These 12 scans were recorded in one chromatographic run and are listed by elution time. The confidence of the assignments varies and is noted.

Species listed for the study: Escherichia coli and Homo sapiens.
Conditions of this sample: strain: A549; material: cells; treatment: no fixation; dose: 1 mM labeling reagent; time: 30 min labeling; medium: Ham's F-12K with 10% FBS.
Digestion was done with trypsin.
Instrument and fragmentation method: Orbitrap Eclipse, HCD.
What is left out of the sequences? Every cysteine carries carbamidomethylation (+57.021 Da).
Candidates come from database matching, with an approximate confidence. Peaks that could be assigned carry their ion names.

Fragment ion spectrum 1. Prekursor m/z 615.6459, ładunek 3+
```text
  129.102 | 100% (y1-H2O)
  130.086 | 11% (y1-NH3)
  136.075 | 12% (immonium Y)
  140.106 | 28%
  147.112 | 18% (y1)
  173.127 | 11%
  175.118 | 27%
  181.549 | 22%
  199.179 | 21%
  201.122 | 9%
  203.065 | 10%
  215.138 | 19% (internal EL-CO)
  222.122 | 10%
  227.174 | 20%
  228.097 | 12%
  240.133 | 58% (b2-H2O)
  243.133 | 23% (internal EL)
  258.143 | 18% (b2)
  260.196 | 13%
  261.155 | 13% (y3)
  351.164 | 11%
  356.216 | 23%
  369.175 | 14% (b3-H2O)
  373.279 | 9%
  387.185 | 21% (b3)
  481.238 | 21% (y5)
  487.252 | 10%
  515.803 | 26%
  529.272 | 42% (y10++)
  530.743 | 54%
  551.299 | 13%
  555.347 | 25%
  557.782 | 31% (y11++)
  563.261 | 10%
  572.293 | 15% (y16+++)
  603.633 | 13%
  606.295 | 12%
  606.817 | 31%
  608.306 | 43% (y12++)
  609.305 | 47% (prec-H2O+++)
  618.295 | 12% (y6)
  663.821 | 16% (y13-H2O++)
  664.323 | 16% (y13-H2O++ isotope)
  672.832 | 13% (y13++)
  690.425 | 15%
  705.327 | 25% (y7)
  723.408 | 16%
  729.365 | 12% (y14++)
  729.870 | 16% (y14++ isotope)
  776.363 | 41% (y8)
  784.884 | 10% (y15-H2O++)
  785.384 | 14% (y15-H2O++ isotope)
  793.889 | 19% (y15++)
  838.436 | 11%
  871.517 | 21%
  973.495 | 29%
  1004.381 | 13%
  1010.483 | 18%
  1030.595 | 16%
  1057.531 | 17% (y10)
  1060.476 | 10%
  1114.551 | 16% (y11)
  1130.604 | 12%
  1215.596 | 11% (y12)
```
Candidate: EKELETGPK[+56.0262]ASHGYGGK at M+1 (0.90)
PTMs: propionylation on K9
Formula: C80H126N22O28

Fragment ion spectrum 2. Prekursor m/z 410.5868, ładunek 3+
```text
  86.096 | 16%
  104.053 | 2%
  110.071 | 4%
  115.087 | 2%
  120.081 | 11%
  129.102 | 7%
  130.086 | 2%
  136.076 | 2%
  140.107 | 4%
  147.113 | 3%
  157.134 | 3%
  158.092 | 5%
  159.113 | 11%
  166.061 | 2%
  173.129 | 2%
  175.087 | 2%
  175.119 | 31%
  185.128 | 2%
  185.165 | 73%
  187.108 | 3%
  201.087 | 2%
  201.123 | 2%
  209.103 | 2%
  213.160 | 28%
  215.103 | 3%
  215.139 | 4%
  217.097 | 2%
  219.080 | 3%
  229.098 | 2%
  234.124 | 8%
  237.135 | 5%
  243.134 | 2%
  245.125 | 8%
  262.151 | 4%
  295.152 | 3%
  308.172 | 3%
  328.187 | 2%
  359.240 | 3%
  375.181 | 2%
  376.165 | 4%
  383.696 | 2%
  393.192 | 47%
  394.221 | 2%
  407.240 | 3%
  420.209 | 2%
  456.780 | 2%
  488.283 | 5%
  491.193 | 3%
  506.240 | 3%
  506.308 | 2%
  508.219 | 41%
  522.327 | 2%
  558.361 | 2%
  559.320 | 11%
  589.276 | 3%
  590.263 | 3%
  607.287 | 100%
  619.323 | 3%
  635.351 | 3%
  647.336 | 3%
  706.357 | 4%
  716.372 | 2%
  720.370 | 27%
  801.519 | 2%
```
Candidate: none found

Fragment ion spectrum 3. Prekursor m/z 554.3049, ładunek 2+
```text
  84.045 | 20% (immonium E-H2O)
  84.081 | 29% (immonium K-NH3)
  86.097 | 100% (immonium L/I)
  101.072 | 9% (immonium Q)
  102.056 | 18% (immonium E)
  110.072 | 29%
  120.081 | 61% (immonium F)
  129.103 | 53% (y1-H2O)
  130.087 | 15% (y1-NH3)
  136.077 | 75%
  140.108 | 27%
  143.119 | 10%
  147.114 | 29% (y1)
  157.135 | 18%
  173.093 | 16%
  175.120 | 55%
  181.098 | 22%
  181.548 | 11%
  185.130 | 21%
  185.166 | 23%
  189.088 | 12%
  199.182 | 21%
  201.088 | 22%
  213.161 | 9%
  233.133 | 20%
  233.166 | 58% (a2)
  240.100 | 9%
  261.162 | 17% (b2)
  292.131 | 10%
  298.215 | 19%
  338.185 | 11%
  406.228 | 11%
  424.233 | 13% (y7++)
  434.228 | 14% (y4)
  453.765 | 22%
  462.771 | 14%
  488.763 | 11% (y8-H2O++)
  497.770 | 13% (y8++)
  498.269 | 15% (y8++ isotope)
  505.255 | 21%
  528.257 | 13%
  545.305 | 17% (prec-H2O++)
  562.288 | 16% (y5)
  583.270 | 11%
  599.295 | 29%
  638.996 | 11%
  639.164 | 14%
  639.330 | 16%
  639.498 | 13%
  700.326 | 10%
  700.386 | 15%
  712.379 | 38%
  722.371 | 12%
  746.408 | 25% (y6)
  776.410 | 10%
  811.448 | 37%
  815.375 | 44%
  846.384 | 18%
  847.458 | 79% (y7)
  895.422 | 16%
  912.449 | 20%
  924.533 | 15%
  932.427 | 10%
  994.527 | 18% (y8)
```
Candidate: LFTK[+56.0262]QTGEK (0.90)
PTMs: propionylation on K4
Formula: C50H82N12O16

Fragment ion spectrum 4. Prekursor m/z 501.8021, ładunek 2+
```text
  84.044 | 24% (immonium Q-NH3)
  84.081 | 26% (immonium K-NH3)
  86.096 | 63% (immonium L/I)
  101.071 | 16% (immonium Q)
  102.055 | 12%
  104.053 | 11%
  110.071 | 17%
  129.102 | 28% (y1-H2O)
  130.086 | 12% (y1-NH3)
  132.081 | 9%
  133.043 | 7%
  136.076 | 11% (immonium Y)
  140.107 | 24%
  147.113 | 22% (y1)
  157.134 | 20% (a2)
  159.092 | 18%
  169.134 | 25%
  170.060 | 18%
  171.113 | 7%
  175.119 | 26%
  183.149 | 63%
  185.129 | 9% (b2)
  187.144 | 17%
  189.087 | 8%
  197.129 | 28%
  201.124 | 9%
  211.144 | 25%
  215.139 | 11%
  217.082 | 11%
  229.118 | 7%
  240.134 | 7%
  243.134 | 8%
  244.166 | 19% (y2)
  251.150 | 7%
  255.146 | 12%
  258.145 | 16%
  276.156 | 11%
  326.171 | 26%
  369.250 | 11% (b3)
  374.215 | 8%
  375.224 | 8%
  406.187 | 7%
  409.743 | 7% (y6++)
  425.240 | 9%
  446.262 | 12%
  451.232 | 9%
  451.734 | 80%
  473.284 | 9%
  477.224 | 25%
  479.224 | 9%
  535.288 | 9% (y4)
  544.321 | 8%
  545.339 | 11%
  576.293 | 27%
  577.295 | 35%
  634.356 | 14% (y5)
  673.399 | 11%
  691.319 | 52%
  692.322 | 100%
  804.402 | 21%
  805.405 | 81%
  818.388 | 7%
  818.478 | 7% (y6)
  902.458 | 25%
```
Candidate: LAK[+56.0262]VYQPK (0.75)

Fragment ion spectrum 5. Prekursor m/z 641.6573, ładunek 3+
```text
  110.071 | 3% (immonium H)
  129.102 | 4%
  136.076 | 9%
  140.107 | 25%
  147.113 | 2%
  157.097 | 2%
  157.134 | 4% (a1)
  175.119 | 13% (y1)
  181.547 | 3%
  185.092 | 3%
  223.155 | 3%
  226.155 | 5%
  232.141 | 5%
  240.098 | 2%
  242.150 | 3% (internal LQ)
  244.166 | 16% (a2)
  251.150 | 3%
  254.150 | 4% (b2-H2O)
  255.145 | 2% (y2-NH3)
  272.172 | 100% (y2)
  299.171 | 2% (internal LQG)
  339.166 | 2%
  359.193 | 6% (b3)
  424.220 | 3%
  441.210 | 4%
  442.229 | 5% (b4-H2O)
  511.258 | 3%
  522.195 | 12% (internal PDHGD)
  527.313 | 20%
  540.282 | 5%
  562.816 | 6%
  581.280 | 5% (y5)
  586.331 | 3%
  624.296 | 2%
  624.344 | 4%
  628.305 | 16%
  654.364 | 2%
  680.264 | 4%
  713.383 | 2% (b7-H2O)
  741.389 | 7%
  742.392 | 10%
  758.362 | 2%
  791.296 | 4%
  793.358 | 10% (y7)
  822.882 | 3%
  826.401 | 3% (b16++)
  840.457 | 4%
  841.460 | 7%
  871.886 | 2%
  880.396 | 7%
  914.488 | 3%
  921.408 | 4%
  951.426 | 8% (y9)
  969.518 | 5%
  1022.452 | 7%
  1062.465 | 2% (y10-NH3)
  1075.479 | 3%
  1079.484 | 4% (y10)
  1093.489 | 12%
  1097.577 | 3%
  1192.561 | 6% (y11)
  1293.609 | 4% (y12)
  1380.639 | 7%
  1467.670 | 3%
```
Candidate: K[+56.0262]SSTVATLQGTPDHGDPR (0.85)
PTMs: propionylation on K1
Formula: C80H131N25O30

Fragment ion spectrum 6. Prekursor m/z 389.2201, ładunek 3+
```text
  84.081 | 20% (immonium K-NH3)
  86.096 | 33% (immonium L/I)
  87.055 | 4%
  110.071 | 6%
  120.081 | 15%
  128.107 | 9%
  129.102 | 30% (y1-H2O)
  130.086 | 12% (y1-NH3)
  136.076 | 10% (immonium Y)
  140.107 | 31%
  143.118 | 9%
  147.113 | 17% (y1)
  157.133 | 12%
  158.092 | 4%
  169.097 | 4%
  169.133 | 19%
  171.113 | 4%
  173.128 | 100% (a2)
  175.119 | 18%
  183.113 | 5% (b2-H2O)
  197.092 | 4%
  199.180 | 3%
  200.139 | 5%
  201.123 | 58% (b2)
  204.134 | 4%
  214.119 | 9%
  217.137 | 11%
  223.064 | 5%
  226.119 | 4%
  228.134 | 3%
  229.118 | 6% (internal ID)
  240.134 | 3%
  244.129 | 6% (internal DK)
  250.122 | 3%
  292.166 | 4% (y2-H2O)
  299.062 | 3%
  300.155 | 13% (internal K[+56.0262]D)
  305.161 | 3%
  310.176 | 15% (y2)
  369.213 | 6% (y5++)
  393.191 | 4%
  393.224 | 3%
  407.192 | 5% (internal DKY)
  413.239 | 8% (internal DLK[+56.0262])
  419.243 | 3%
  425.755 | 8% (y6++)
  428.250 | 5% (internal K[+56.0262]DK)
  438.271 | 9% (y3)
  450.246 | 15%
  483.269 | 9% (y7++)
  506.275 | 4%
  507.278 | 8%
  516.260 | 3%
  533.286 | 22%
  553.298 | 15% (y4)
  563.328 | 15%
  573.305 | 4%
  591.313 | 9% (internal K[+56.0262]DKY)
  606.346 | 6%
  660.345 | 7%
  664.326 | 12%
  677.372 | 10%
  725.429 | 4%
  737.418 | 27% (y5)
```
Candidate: SIDLK[+56.0262]DKYK (0.90)
PTMs: propionylation on K5
Formula: C53H88N12O17

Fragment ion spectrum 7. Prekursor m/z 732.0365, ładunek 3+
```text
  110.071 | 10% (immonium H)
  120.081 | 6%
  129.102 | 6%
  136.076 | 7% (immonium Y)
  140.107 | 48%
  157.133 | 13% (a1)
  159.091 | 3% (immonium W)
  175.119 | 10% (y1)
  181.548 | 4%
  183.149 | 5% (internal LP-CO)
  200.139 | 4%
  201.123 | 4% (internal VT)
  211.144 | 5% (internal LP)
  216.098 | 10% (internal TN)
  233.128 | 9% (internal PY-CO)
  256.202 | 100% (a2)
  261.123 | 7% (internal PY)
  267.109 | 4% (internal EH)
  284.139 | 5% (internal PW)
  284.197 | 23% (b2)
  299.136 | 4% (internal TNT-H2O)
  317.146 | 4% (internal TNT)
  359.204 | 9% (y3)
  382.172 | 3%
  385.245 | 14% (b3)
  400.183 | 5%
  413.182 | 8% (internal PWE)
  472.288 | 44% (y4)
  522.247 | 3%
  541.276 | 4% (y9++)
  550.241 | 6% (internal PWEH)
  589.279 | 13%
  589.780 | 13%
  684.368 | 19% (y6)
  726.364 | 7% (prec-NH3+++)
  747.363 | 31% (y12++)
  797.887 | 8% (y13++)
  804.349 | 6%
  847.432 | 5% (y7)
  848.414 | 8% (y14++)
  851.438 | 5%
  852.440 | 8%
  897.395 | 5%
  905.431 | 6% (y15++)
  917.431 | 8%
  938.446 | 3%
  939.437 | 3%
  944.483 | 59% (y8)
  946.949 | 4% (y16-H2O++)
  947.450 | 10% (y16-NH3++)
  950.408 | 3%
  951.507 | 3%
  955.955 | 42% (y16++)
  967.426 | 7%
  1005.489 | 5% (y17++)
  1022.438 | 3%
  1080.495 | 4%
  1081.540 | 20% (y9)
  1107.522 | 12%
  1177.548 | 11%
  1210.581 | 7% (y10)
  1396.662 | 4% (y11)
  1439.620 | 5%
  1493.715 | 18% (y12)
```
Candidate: K[+56.0262]VTNTTPWEHPYPDLPSR (0.90)
PTMs: propionylation on K1
Formula: C100H148N26O30

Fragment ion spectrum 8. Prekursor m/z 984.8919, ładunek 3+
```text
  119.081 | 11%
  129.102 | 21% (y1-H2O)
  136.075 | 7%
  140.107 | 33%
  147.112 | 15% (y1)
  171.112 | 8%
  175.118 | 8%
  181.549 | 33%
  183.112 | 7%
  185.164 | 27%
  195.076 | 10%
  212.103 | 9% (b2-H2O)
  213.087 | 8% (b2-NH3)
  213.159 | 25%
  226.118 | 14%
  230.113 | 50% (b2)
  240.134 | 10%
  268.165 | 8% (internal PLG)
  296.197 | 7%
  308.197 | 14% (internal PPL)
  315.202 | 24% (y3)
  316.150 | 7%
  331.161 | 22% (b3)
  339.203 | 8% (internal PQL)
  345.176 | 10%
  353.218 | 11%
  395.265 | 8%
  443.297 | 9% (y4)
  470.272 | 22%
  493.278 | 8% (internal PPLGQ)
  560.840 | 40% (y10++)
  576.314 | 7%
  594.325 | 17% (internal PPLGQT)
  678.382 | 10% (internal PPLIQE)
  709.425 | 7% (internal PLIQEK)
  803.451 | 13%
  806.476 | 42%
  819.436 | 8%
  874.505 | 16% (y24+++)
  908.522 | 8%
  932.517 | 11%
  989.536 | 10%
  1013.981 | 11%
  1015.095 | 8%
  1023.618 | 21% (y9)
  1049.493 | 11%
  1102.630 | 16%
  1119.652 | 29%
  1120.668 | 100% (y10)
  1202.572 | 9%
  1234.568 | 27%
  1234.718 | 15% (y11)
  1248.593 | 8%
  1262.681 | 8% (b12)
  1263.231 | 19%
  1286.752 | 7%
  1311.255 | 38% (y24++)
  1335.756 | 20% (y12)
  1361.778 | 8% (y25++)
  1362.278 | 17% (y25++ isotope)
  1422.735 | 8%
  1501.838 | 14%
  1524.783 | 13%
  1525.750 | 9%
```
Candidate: TQTPPLGQTPQLGLK[+56.0262]TNPPLIQEKPAK at M+1 (0.40)

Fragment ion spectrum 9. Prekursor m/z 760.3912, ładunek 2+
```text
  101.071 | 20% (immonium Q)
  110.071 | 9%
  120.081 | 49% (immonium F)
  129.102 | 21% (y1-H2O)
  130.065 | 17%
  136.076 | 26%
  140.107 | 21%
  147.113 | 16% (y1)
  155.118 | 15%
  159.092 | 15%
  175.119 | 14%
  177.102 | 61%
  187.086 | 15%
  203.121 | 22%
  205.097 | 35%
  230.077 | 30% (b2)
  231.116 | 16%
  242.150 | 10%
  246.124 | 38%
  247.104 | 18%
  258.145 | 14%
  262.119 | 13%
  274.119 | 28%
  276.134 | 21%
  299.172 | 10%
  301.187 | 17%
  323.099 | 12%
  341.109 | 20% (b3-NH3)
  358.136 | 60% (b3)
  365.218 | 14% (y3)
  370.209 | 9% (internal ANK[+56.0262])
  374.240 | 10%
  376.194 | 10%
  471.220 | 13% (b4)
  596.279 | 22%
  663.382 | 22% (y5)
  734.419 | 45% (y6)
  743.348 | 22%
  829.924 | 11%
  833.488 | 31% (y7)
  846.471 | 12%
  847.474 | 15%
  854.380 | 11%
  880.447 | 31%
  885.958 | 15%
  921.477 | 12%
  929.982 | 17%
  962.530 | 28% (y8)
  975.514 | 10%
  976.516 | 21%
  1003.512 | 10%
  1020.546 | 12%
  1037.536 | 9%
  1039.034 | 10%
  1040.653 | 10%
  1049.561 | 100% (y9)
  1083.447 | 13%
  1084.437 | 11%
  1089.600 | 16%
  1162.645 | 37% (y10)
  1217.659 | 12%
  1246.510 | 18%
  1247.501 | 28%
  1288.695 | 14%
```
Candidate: DNQLSEVANK[+56.0262]FAK (0.90)
PTMs: propionylation on K10
Formula: C66H106N18O23

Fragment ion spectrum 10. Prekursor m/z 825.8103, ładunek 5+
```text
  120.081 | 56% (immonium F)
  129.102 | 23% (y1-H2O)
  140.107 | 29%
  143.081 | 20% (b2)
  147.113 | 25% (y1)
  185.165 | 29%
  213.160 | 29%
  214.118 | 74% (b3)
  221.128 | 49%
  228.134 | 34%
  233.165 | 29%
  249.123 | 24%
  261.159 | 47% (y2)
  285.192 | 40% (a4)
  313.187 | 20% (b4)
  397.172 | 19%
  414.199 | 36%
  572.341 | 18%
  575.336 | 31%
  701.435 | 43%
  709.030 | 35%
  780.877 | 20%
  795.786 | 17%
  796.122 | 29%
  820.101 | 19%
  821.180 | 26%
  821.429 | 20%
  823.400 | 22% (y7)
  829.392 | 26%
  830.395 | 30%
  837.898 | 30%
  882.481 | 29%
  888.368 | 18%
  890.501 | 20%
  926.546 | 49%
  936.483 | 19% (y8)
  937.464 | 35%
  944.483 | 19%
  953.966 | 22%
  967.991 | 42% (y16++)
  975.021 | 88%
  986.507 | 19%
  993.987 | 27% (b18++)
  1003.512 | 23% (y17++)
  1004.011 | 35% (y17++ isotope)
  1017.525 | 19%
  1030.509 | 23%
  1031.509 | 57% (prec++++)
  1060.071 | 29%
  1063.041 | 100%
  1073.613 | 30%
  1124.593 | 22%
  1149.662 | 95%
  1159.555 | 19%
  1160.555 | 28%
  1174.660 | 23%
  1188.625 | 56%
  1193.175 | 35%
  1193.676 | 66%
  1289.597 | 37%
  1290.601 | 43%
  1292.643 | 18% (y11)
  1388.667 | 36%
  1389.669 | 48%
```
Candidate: AAAVPVEFQEHHLSEVQNMASEEK[+56.0262]LEQVLSSMKENK at M+2 (0.40)

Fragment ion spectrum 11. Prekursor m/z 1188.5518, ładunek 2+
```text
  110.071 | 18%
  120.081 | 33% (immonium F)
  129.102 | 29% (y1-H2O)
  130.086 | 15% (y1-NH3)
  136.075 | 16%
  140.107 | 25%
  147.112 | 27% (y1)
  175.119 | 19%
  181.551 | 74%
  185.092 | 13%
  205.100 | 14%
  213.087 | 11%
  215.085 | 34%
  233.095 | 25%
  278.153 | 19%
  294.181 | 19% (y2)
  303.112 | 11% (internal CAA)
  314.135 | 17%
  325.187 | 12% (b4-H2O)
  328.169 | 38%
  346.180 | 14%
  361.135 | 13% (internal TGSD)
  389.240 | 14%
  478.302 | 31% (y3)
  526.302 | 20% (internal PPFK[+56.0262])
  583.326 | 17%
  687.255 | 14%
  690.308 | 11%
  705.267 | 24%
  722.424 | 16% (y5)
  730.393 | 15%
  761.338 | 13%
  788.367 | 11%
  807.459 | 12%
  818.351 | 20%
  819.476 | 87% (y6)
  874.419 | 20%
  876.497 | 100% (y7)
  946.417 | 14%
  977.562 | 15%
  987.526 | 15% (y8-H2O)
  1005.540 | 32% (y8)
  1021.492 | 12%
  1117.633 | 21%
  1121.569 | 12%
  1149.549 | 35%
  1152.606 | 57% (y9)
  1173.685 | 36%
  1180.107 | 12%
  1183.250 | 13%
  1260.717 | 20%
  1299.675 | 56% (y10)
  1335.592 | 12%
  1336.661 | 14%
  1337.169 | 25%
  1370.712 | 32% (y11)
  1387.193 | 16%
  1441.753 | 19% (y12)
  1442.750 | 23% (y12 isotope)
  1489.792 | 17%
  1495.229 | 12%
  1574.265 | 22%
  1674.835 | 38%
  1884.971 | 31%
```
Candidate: LATGSDDNCAAFFEGPPFK[+56.0262]FK at M+1 (0.80) or LATGSDDN[+0.9840]CAAFFEGPPFK[+56.0262]FK (0.10)

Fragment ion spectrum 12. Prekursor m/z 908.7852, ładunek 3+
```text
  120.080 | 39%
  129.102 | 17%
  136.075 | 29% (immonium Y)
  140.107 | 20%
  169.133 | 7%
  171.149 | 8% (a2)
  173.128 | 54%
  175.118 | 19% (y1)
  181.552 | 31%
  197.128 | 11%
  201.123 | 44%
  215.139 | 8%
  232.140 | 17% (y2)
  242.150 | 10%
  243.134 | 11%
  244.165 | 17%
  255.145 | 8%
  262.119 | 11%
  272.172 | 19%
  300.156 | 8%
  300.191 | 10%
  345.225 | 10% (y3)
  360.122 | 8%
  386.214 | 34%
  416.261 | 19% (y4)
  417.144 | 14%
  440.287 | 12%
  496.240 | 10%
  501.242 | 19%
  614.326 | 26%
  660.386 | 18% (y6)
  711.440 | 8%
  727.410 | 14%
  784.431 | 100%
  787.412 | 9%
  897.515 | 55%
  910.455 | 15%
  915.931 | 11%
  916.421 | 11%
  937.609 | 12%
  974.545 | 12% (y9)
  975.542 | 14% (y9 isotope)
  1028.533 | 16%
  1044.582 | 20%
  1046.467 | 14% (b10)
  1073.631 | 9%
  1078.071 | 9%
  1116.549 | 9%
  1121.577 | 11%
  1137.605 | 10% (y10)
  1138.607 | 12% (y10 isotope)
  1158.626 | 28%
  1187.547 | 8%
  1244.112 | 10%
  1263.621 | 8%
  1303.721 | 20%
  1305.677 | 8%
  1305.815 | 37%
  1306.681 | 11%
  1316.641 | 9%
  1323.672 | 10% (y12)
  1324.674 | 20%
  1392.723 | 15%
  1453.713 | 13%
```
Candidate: VVAQSTN[+0.9840]SEEIIEGEYNTVMLAIGR (0.70) or VVAQ[+0.9840]STNSEEIIEGEYNTVMLAIGR (0.05)